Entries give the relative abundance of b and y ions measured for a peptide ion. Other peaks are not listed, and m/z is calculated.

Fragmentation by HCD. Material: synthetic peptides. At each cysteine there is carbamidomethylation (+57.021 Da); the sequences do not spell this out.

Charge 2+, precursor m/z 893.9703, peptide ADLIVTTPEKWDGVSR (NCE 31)
175.119 -> 90 y1,
262.151 -> 20 y2,
300.155 -> 814 b3,
413.239 -> 506 b4,
418.241 -> 430 y4,
512.308 -> 119 b5,
533.268 -> 38 y5,
537.272 -> 165 y9++,
587.796 -> 94 y10++,
613.356 -> 32 b6,
638.320 -> 132 y11++,
687.854 -> 231 y12++,
719.347 -> 84 y6,
744.396 -> 200 y13++,
800.938 -> 116 y14++,
847.442 -> 90 y7,
1073.537 -> 999 y9,
1174.585 -> 352 y10,
1275.633 -> 661 y11,
1369.700 -> 83 b12,
1374.701 -> 406 y12

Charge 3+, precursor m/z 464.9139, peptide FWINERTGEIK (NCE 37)
147.113 -> 999 y1,
260.197 -> 663 y2,
334.155 -> 257 b2,
352.208 -> 25 y6++,
416.730 -> 23 y7++,
446.261 -> 49 y4,
473.751 -> 244 y8++,
530.293 -> 508 y9++,
547.309 -> 82 y5,
623.333 -> 150 y10++,
703.410 -> 114 y6,
832.452 -> 181 y7,
946.495 -> 866 y8,
1059.579 -> 243 y9,
1133.537 -> 25 b9

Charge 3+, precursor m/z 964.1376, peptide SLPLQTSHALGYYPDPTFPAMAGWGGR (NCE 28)
175.119 -> 16 y1,
201.123 -> 42 b2,
232.140 -> 5 y2,
289.162 -> 54 y3,
298.176 -> 16 b3,
451.719 -> 183 y9++,
475.241 -> 26 y4,
525.253 -> 120 y10++,
532.263 -> 112 y5,
539.319 -> 6 b5,
553.304 -> 22 b11++,
603.300 -> 125 y6,
624.303 -> 338 y12++,
634.835 -> 36 b12++,
640.366 -> 10 b6,
681.817 -> 13 y13++,
716.367 -> 9 b13++,
730.343 -> 285 y14++,
734.340 -> 80 y7,
805.377 -> 76 y8,
811.875 -> 126 y15++,
822.407 -> 11 b15++,
864.457 -> 30 b8,
893.406 -> 20 y16++,
902.430 -> 999 y9,
921.457 -> 9 b17++,
935.495 -> 74 b9,
1048.579 -> 111 b10,
1049.499 -> 146 y10,
1105.600 -> 112 b11,
1150.546 -> 57 y11,
1247.599 -> 320 y12,
1268.663 -> 261 b12,
1345.645 -> 19 y25++,
1362.626 -> 52 y13,
1431.727 -> 247 b13,
1459.679 -> 199 y14,
1622.742 -> 12 y15,
1643.806 -> 70 b15

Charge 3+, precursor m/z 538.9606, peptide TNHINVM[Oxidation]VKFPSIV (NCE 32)
118.086 -> 999 y1,
216.098 -> 53 b2,
231.170 -> 177 y2,
353.157 -> 508 b3,
413.697 -> 53 b7++,
415.255 -> 57 y4,
466.241 -> 199 b4,
580.284 -> 213 b5,
600.813 -> 357 b10++,
649.340 -> 54 b11++,
679.352 -> 373 b6,
692.856 -> 333 b12++,
749.398 -> 78 b13++,
826.388 -> 224 b7,
925.456 -> 380 b8,
1053.551 -> 86 b9

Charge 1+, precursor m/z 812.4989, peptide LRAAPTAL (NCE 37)
270.192 -> 248 b2,
304.187 -> 44 y3,
341.230 -> 127 b3,
401.239 -> 462 y4,
412.267 -> 118 b4,
699.415 -> 999 y7

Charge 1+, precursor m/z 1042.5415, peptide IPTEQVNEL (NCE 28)
211.144 -> 126 b2,
312.192 -> 108 b3,
375.187 -> 101 y3,
441.234 -> 227 b4,
569.293 -> 918 b5,
602.314 -> 111 y5,
668.361 -> 999 b6,
731.357 -> 94 y6,
782.404 -> 355 b7,
911.447 -> 844 b8,
929.457 -> 609 y8

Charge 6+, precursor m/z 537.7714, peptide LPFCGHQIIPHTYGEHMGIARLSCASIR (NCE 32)
175.119 -> 179 y1,
211.144 -> 156 b2,
347.171 -> 17 y6++,
358.213 -> 32 b3,
375.235 -> 30 y3,
420.695 -> 300 b7++,
445.573 -> 41 y12+++,
477.237 -> 148 b8++,
491.259 -> 103 y13+++,
517.282 -> 125 y9++,
522.263 -> 21 b13+++,
533.779 -> 23 b9++,
553.280 -> 131 y15+++,
602.335 -> 999 y11++,
606.303 -> 42 y5,
607.635 -> 121 y16+++,
641.317 -> 264 y17+++,
667.855 -> 352 y12++,
687.004 -> 139 y18+++,
693.335 -> 32 y6,
719.354 -> 347 y19+++,
736.385 -> 86 y13++,
806.419 -> 43 y7,
829.417 -> 128 y15++,
840.382 -> 101 b7,
910.948 -> 90 y16++,
953.466 -> 115 b8,
961.472 -> 146 y17++

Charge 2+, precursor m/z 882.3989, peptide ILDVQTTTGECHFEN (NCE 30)
133.061 -> 48 y1,
227.175 -> 322 b2,
262.103 -> 20 y2,
342.202 -> 999 b3,
441.271 -> 144 b4,
546.231 -> 145 y4,
569.329 -> 62 b5,
670.377 -> 49 b6,
706.261 -> 123 y5,
835.304 -> 43 y6,
892.325 -> 228 y7,
993.373 -> 211 y8,
1094.421 -> 226 y9,
1195.468 -> 331 y10,
1323.527 -> 114 y11,
1422.595 -> 43 y12,
1537.622 -> 76 y13

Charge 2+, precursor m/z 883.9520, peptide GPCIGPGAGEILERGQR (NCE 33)
155.081 -> 62 b2,
175.119 -> 372 y1,
315.112 -> 999 b3,
360.199 -> 250 y3,
428.196 -> 73 b4,
516.300 -> 356 y4,
641.847 -> 291 y12++,
670.357 -> 401 y13++,
726.900 -> 251 y14++,
806.915 -> 226 y15++,
855.441 -> 260 y16++,
871.511 -> 87 y7,
1009.477 -> 62 b11,
1057.575 -> 69 y9,
1282.686 -> 112 y12,
1339.708 -> 243 y13